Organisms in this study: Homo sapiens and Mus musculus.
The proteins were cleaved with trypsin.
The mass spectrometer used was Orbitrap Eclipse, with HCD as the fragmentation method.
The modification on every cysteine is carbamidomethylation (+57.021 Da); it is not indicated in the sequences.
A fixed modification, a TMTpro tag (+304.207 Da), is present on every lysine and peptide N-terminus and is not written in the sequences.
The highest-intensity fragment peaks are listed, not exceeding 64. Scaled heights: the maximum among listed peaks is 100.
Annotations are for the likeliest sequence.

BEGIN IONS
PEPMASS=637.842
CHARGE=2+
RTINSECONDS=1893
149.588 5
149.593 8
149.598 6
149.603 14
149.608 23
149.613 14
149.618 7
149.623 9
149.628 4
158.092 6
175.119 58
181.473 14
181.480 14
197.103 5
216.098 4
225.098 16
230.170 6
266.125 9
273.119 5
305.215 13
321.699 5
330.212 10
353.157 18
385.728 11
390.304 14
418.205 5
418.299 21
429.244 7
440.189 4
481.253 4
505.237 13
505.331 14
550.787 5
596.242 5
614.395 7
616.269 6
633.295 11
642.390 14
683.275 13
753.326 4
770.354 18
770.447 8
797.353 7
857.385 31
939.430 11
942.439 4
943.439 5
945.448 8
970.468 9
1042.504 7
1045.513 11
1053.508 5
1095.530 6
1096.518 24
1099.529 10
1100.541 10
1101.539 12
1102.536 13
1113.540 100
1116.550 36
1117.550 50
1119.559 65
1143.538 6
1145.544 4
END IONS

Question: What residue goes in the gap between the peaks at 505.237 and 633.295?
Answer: A difference of 128.058 is observed; it matches glutamine (Q), residue mass 128.059.

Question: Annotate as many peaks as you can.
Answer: 175.119 is y1, 418.205 is y3, 505.237 is y4, 633.295 is y5, 770.354 is y6, 857.385 is y7, 418.299 is b1, 505.331 is b2, 642.390 is b3, 770.447 is b4, 385.728 is b4++, 429.244 is b5++, 550.787 is b7++, 158.092 is y1-NH3, 273.119 is y2-NH3, 616.269 is y5-NH3, 753.326 is y6-NH3, 390.304 is a1, 614.395 is a3, 353.157 is internal-SHQ, 440.189 is internal-SHQS, 305.215 is intact tag

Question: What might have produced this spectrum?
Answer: ISHQSQDR (confidence 0.99)

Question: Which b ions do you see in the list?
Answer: b1, b2, b3, b4, b5 and b7.